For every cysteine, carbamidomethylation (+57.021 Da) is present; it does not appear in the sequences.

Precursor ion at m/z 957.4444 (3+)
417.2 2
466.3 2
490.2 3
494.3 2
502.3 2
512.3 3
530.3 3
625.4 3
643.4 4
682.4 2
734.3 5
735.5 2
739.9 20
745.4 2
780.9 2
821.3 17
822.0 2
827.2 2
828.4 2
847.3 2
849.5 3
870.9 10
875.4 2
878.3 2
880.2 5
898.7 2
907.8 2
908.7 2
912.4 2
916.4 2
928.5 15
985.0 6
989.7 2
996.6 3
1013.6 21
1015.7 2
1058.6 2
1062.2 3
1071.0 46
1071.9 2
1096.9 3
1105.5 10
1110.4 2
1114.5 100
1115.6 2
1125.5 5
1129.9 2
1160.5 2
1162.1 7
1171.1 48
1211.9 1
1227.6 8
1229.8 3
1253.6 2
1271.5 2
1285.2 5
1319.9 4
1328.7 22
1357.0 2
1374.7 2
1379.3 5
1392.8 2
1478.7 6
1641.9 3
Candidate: ITSDLLSN(+0.98)GIDVYPQKEFDEDAEDR (0.98)
Molecular formula: C123H188N30O49
Theoretical neutral mass: 2869.3141 Da
Precursor mass error: -1.0 ppm
Explained intensity: 85%
Bond coverage: 18 of 24
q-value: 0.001
Precursor neutral mass: 2869.311 Da
Order taken from the database: P14-Q15, E17-F18, E20-D21, A22-R25
Annotation: b4 417.2; y4 490.2; b5-H2O 512.3; b5 530.3; b6-H2O 625.4; b6 643.4; y6 734.3; y6 iso1 735.5; y12 2+ 739.9; y13 2+ 821.3; y7 849.5; y14 2+ 870.9; y15 2+ 928.5; y16 2+ 985.0; y17 2+ 1013.6; y18 2+ 1071.0; y19-H2O 2+ 1105.5; y19 2+ 1114.5; y9 1125.5; y20-H2O 2+ 1162.1; y20 2+ 1171.1; y21 2+ 1227.6; b12 1229.8; y10 1253.6; y22 2+ 1285.2; y23 2+ 1328.7; b13-H2O 1374.7; y24 2+ 1379.3; b13 1392.8; y12 1478.7; y13 1641.9

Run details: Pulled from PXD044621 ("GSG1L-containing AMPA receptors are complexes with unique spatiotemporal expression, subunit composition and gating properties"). Derived from Rattus norvegicus. The study characterises AMPA receptor complexes containing the auxiliary subunit GSG1L in rat brain. GSG1L-containing complexes were affinity purified from solubilized brain membranes of wild-type rats with three anti-GSG1L antibodies, with GSG1L knockout brain as negative control, and co-purified proteins were quantified by LC-MS/MS. Sample conditions: material: brain membranes; extract: affinity purified protein complexes, in-gel tryptic digest. Proteins were proteolysed with trypsin. Mass spectrometer: LTQ Orbitrap Elite. MS2 resolution: low (0.5 m/z tolerance).